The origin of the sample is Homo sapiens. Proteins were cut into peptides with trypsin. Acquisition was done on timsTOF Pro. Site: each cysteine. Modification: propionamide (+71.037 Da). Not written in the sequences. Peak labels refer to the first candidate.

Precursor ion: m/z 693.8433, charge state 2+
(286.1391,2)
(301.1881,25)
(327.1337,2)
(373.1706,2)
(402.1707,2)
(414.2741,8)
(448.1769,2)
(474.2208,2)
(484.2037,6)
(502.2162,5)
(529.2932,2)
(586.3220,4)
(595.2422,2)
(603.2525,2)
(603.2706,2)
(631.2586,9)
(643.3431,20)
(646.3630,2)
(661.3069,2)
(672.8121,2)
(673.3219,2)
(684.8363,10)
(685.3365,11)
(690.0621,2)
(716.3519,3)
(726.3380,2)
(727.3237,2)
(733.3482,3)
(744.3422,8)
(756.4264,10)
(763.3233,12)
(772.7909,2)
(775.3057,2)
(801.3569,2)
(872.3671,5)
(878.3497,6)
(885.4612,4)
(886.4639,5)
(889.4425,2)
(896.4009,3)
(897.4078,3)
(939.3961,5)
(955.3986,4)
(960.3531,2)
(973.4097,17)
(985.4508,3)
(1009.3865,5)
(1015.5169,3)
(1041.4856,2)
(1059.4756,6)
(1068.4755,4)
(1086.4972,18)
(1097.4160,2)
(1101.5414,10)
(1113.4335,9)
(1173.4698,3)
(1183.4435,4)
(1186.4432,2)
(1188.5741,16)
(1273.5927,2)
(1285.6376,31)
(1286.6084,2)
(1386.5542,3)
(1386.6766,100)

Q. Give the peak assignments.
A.
1386.6766,p
1285.6376,y(13)
301.1881,y(3)
643.3431,y(7)
1086.4972,b(11)
973.4097,b(10)
1188.5741,y(12)
685.3365,p-NH3++
1101.5414,y(11)
756.4264,y(8)
684.8363,p-H2O++
631.2586,b(6)
414.2741,y(4)
744.3422,b(7)
484.2037,b(5)-H2O
502.2162,b(5)
886.4639,y(9) isotope
955.3986,b(10)-H2O
885.4612,y(9)
1068.4755,b(11)-H2O
586.3220,y(6)
716.3519,a(7)
286.1391,b(3)
801.3569,b(8)
726.3380,b(7)-H2O
373.1706,b(4)
474.2208,a(5)
529.2932,y(5)

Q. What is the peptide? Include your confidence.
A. TPSSEELGGDIPGK (near certain, 99%)

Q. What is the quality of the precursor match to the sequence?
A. Since the calculated m/z is 693.8410, the error works out to +3.3 ppm.

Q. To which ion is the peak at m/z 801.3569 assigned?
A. m/z 801.3569: b(8), the first 8 residues (TPSSEELG), charge 1+.

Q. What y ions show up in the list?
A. y3, y4, y5, y6, y7, y8, y9, y11, y12 and y13.